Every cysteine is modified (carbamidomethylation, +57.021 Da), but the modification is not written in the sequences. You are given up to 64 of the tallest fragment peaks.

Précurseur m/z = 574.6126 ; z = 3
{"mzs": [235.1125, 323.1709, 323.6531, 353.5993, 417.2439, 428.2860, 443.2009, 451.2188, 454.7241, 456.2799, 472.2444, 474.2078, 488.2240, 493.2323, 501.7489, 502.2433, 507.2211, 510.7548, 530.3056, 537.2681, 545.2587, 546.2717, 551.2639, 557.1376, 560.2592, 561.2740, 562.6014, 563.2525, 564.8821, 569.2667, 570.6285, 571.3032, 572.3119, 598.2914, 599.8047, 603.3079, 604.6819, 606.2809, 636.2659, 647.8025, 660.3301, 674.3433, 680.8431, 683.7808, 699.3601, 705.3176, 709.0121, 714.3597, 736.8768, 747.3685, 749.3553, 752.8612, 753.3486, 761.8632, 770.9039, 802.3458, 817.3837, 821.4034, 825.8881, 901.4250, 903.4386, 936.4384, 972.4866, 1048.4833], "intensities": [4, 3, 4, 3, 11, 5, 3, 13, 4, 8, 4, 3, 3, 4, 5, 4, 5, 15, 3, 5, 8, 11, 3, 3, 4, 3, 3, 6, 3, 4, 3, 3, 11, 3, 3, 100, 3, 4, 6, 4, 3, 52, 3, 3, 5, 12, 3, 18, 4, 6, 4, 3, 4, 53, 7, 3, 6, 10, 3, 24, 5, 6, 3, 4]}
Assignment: VKDIDQSDFAGEIER (high)
PTMs: none
Calculated monoisotopic mass: 1720.8268 Da
Error: -6.3 ppm
Bond coverage: 8 of 14
Ions assigned:
- y3, 417.2439
- a4, 428.2860
- b8(2+), 451.2188
- b4, 456.2799
- b10-H2O(2+), 551.2639
- b10(2+), 560.2592
- b5, 571.3032
- y5, 603.3079
- y6, 674.3433
- b6, 699.3601
- y7, 821.4034
- b8, 901.4250
- y8, 936.4384
- b9, 1048.4833

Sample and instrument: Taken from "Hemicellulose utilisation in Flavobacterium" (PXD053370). Source organism: Flavobacterium sp. F52. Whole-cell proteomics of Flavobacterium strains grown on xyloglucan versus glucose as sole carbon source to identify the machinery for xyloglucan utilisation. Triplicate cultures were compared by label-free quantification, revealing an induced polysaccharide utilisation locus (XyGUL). Sample details: material: whole cells; medium: minimal A medium with glucose. Proteins were proteolysed with trypsin. The instrument was Orbitrap Fusion.